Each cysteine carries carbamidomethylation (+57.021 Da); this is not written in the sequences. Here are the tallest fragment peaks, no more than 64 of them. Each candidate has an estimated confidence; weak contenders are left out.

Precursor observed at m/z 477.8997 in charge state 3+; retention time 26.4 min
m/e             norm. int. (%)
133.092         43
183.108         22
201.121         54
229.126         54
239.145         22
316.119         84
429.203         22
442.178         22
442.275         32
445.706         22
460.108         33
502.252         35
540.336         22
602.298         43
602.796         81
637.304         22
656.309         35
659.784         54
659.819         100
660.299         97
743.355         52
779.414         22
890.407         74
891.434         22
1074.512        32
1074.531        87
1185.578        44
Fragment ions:
a2+ 201.121
b4+ 429.203
y7++ 445.706
y8++ 502.252
y10++ 602.298
y5+ 656.309
y11++ 659.819
y6+ 743.355
y7+ 890.407
y9+ 1074.531
y10-H2O+ 1185.578
Call: LDEAIFSGHWEK [almost certain]
Modifications: none
Elemental formula: C66H94N16O20
Intensity explained: 46%
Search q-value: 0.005

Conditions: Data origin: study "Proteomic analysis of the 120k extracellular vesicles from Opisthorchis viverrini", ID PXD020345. The sample was obtained from Opisthorchis viverrini. Experimental condition: material: 120k extracellular vesicles from adult worm excretory/secretory products; medium: RPMI 1640 with 1% glucose; fraction: gel slice 4. The protease used was trypsin. Instrument used: TripleTOF 6600.